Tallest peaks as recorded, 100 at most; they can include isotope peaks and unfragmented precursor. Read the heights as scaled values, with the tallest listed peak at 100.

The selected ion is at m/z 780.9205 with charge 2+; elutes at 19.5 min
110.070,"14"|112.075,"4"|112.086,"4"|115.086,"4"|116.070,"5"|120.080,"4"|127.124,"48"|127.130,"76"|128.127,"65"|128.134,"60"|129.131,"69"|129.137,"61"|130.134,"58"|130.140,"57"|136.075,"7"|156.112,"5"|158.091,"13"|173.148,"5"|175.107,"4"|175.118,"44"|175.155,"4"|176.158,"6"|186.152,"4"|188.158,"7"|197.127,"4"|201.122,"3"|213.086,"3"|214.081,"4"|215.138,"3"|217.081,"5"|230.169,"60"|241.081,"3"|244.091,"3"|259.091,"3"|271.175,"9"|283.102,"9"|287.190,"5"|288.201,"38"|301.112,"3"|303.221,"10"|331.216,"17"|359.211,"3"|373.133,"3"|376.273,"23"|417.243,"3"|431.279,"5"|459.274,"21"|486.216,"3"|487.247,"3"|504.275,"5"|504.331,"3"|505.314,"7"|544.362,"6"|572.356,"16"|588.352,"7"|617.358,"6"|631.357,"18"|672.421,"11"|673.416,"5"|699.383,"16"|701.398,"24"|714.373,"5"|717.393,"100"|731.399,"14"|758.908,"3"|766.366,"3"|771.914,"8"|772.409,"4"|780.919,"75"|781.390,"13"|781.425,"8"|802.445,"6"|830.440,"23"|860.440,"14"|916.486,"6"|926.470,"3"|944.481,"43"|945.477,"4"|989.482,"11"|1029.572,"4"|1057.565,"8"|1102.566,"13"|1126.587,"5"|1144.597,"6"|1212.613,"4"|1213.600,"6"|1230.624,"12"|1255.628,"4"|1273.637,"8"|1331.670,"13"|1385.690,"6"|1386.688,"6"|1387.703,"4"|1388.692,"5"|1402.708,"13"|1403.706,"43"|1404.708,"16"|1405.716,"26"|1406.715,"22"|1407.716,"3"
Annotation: 127.130 -> reporter ion, 780.919 -> parent++, 129.131 -> reporter ion, 128.127 -> reporter ion, 129.137 -> reporter ion, 230.169 -> tag ion, 128.134 -> reporter ion, 130.134 -> reporter ion, 130.140 -> reporter ion, 127.124 -> reporter ion, 175.118 -> y1, 944.481 -> b6, 288.201 -> y2, 701.398 -> b4, 830.440 -> b5, 459.274 -> b2, 331.216 -> b1, 572.356 -> b3, 731.399 -> y6, 860.440 -> y7, 1102.566 -> y9, 158.091 -> y1-NH3, 1230.624 -> y10, 989.482 -> y8, 303.221 -> a1, 271.175 -> y2-NH3, 781.425 -> parent++ M+1, 1057.565 -> b7, 771.914 -> parent-H2O++, 1273.637 -> b9, 916.486 -> a6, 1144.597 -> b8, 544.362 -> a3, 1213.600 -> y10-NH3, 802.445 -> a5, 617.358 -> y5, 1126.587 -> b8-H2O, 714.373 -> y6-NH3, 504.275 -> y4, 431.279 -> a2, 217.081 -> internal SE, 1212.613 -> y10-H2O, 1255.628 -> b9-H2O, 945.477 -> b6 M+1, 1029.572 -> a7, 112.086 -> immonium R-NH3, 244.091 -> internal EN, 373.133 -> internal EEN, 487.247 -> y4-NH3, 486.216 -> internal LEEN, 417.243 -> y3, 259.091 -> internal EE, 241.081 -> internal EE-H2O, 201.122 -> internal IS, 926.470 -> b6-H2O
Shortlist: {"[TMT6plex]-TQLEENISELR": "99%"}
Modified residues: a TMT 6/10/11-plex tag on the N-terminus
Formula: C63[13C]4H114N17[15N]O24
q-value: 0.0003
Precursor neutral mass: 1559.826 Da
Order not shown by the fragments: none

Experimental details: Digestion enzyme: trypsin. These are HCD spectra.